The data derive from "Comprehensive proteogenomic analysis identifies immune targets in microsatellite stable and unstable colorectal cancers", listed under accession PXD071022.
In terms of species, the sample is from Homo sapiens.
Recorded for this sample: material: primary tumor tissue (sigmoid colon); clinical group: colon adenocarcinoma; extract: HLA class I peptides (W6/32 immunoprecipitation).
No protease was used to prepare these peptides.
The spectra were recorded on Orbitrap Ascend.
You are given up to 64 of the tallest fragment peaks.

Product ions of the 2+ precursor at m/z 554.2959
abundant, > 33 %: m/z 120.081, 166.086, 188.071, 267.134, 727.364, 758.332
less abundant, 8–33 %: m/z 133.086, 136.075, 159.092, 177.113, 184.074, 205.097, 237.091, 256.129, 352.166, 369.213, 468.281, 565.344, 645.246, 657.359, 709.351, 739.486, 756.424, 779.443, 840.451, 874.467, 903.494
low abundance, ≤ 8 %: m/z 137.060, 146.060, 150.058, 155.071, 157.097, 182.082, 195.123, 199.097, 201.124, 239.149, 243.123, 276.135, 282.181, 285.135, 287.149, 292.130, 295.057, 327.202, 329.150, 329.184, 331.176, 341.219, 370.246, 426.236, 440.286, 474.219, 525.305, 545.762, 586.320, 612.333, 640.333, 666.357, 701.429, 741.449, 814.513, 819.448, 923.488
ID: KETNIAVFW, very strong
Mods: none | Elemental formula: C53H78N12O14 | Share of listed intensity explained: 27% | Bonds covered: 4 of 8 | Source protein: Transmembrane protein 161A (TMEM161A, Q9NX61) | Observed mass: 1106.577 Da | Residues the ladder does not order: K1-I5
Annotated peaks: 120.08 imm. F, 159.09 imm. W, 205.10 y1, 329.18 b6++, 352.17 y2, 586.32 b5, 640.33 b6-NH3, 657.36 b6, 756.42 b7, 903.49 b8